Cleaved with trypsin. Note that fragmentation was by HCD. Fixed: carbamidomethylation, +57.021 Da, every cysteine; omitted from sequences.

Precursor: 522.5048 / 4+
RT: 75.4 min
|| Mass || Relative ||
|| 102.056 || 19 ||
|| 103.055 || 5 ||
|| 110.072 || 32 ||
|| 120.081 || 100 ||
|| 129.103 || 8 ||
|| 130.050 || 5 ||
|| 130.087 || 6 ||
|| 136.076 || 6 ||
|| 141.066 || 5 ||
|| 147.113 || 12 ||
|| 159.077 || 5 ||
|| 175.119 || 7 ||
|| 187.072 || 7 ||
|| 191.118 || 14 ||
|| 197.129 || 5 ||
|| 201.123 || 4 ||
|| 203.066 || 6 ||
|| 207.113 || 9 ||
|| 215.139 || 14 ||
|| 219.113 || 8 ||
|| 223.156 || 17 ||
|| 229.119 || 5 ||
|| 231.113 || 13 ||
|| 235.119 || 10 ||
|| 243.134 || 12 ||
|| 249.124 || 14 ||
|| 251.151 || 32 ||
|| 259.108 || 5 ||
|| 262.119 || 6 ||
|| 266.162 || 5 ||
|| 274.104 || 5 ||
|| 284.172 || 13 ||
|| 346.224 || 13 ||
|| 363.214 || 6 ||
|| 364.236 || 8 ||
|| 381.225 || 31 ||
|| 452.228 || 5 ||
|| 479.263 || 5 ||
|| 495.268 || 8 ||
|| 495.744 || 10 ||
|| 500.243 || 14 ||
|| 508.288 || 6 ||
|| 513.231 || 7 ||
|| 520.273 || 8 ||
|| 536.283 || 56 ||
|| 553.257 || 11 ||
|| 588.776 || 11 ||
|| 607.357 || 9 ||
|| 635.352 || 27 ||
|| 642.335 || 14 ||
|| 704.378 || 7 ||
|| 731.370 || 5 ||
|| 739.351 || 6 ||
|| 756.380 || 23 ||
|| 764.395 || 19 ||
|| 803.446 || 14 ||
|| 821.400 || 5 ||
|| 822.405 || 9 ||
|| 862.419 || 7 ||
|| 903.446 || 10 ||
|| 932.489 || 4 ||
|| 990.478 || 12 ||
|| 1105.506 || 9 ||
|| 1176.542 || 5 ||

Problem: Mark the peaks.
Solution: 102.056 [immonium E], 110.072 [immonium H], 120.081 [immonium F], 129.103 [y1-H2O], 130.087 [y1-NH3], 147.113 [y1], 159.077 [int AD-CO], 187.072 [int AD], 191.118 [y3 2+], 201.123 [int LN[+0.9840]-CO], 203.066 [int DS], 219.113 [int FA], 223.156 [a2], 229.119 [int LN[+0.9840]], 235.119 [int PH], 251.151 [b2], 262.119 [int FN], 266.162 [y2-H2O], 274.104 [int ADS], 284.172 [y2], 346.224 [b3-H2O], 363.214 [y3-H2O], 364.236 [b3], 381.225 [y3], 452.228 [y7 2+], 479.263 [b4], 495.268 [y4], 495.744 [y8 2+], 508.288 [a5], 536.283 [b5], 553.257 [y9 2+], 588.776 [y10 2+], 607.357 [a6], 635.352 [b6], 642.335 [y5], 739.351 [y6-NH3], 756.380 [y6], 764.395 [b7], 903.446 [y7], 990.478 [y8], 1105.506 [y9], 1176.542 [y10]

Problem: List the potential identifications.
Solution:
- HLLN[+0.9840]GVEFADSFNFNPHK (confidence 99%)

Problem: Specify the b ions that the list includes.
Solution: b2, b3, b4, b5, b6 and b7.

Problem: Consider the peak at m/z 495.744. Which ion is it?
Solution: The ion observed at m/z 495.744 is y8 2+. It represents the last 8 residues (SFNFNPHK), charge 2+.